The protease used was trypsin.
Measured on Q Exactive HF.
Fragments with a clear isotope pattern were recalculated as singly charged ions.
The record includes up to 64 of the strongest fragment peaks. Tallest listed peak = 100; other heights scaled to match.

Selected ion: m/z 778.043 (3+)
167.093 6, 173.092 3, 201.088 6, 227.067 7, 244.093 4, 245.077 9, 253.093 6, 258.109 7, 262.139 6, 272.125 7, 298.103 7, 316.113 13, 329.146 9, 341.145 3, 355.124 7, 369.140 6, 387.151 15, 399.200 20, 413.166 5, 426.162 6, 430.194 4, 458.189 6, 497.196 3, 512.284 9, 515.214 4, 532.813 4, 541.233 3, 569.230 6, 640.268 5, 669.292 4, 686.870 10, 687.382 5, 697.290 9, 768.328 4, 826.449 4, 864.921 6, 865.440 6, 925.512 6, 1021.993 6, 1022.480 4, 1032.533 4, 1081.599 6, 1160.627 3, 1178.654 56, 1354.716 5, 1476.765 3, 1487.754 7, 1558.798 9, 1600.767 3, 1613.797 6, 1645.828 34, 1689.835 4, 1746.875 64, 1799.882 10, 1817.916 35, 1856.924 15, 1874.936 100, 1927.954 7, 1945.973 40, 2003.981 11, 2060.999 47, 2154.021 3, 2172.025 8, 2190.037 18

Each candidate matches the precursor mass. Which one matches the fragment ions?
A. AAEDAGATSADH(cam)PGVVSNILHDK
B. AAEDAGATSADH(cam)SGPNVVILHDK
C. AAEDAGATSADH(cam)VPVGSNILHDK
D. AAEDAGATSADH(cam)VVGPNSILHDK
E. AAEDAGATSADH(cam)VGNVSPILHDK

The answer is A, AAEDAGATSADH(cam)PGVVSNILHDK. Per candidate, the matched b and y ions number 21 for A, 18 for B, 19 for C, 19 for D and 18 for E.

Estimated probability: 90%
Marked peaks:
- 173.09: AT internal
- 201.09: AE internal
- 227.07: ED-18 internal
- 244.09: DAG internal
- 245.08: ED internal
- 253.09: HD internal
- 262.14: y2
- 272.13: b3
- 298.10: AED-18 internal
- 316.11: AED internal
- 369.14: b4-18
- 387.15: b4
- 399.20: y3
- 430.19: a5
- 458.19: b5
- 497.20: b6-18
- 512.28: y4
- 515.21: b6
- 686.87: y12^2+
- 826.45: y7
- 925.51: y8
- 1021.99: y20-18^2+
- 1081.60: y10
- 1178.65: y11
- 1354.72: y12-18
- 1487.75: y13
- 1558.80: y14
- 1645.83: y15
- 1746.88: y16
- 1817.92: y17
- 1856.92: y18-18
- 1874.94: y18
- 1927.95: y19-18
- 1945.97: y19
- 2061.00: y20
- 2172.03: y21-18
- 2190.04: y21